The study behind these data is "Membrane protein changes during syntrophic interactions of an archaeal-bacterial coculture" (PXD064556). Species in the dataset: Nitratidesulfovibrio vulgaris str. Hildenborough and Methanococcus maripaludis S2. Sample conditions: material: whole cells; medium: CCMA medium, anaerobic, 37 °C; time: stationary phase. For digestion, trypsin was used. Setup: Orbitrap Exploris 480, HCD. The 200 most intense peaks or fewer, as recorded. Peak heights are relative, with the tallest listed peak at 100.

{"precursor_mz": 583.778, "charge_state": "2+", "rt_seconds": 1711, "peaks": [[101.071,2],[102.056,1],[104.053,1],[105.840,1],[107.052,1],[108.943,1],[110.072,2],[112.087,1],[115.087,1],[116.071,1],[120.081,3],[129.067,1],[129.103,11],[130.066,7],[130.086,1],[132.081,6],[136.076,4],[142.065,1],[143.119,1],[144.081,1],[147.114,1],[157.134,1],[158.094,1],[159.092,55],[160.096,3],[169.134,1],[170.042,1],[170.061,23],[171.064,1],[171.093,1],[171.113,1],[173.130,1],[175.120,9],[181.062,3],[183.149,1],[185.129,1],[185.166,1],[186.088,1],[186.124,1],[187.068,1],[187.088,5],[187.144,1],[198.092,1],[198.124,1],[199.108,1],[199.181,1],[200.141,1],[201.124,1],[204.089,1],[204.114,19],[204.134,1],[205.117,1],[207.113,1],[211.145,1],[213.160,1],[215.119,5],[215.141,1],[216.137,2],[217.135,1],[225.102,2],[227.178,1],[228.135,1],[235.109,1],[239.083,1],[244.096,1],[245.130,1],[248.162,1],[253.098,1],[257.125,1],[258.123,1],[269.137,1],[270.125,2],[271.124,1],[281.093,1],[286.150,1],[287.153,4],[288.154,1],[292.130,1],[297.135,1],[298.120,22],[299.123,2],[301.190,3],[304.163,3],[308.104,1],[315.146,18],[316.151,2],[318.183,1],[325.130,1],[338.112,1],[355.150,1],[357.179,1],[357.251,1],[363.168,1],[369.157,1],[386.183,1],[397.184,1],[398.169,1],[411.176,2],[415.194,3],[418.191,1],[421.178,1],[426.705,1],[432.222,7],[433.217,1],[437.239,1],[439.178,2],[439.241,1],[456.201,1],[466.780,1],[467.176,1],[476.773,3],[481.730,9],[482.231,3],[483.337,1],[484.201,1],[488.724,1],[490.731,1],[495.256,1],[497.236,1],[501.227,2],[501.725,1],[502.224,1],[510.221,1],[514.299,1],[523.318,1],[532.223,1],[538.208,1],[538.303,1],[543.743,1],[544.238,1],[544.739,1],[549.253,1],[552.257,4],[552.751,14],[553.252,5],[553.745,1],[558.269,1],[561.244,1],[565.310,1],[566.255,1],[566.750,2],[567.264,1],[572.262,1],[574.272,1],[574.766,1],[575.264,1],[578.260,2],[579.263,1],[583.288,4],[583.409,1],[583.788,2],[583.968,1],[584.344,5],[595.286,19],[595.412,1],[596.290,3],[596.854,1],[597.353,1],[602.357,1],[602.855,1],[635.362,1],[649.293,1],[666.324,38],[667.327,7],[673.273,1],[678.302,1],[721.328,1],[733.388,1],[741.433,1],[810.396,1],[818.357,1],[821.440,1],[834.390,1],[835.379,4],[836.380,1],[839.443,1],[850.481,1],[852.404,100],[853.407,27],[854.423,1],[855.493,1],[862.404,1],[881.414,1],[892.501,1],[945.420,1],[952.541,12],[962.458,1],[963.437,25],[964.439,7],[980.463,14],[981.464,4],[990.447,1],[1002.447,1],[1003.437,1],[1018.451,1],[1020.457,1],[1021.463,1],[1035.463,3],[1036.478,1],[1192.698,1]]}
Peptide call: WQWAYQER [99%]
Mods: none
Cleavages seen: 7 of 7
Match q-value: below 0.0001
Protein: Saccharopine dehydrogenase (lys1, Q72F00)
Residues: 121-128
Protein's organism: Nitratidesulfovibrio vulgaris
Ion assignments: [(101.071, "Q immonium"), (102.056, "E immonium"), (112.087, "R-NH3 immonium"), (136.076, "Y immonium"), (158.094, "y1-NH3"), (159.092, "W immonium"), (160.096, "W immonium M+1"), (175.120, "y1"), (207.113, "int. AY-CO"), (235.109, "int. AY"), (258.123, "int. WA"), (286.150, "y2-H2O"), (287.153, "a2"), (288.154, "a2 M+1"), (292.130, "int. YQ"), (297.135, "b2-H2O"), (298.120, "b2-NH3"), (299.123, "b2-NH3 M+1"), (304.163, "y2"), (315.146, "b2"), (316.151, "b2 M+1"), (363.168, "int. AYQ"), (386.183, "int. QWA"), (415.194, "y3-NH3"), (418.191, "y6-NH3 2+"), (426.705, "y6 2+"), (432.222, "y3"), (481.730, "y7-H2O 2+"), (482.231, "y7-H2O 2+ M+1"), (484.201, "b3-NH3"), (490.731, "y7 2+"), (501.227, "b3"), (572.262, "b4"), (574.766, "precursor-H2O 2+"), (575.264, "precursor-NH3 2+"), (578.260, "y4-NH3"), (579.263, "y4-NH3 M+1"), (595.286, "y4"), (596.290, "y4 M+1"), (649.293, "y5-NH3"), (666.324, "y5"), (667.327, "y5 M+1"), (834.390, "y6-H2O"), (835.379, "y6-NH3"), (836.380, "y6-NH3 M+1"), (852.404, "y6"), (853.407, "y6 M+1"), (962.458, "y7-H2O"), (963.437, "y7-NH3"), (964.439, "y7-NH3 M+1"), (980.463, "y7"), (981.464, "y7 M+1")]